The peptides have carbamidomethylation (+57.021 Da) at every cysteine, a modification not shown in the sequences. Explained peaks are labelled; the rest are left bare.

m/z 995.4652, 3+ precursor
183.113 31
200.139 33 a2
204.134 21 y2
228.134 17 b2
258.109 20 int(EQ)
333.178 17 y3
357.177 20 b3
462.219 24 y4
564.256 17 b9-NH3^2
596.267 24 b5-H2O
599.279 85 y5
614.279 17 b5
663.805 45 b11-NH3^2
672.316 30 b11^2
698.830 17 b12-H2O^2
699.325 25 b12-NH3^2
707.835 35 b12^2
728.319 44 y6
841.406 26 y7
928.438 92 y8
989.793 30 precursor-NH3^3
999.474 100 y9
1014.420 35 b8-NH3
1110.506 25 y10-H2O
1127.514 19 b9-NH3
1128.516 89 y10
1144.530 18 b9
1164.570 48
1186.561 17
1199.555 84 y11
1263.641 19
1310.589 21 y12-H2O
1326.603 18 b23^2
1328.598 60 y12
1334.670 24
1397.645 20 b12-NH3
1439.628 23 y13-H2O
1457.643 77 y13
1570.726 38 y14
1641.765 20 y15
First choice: QVEQEKCELQAALEEAEASLEHEEGK (prob. 0.50); alternatively QVEQEKCEIQAALEEAEASLEHEEGK (prob. 0.50)
The sequence fits with Ile and with Leu.

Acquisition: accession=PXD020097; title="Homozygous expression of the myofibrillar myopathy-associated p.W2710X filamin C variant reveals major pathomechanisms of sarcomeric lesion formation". Taxon: Mus musculus. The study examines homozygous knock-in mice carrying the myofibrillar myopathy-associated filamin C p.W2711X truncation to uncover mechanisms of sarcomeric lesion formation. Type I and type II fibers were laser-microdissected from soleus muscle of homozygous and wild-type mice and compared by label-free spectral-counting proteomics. The sample: material: soleus muscle fiber sarcoplasm, laser-microdissected; extract: tryptic digest. Digestion of the proteins employed trypsin. MS instrument: Q Exactive.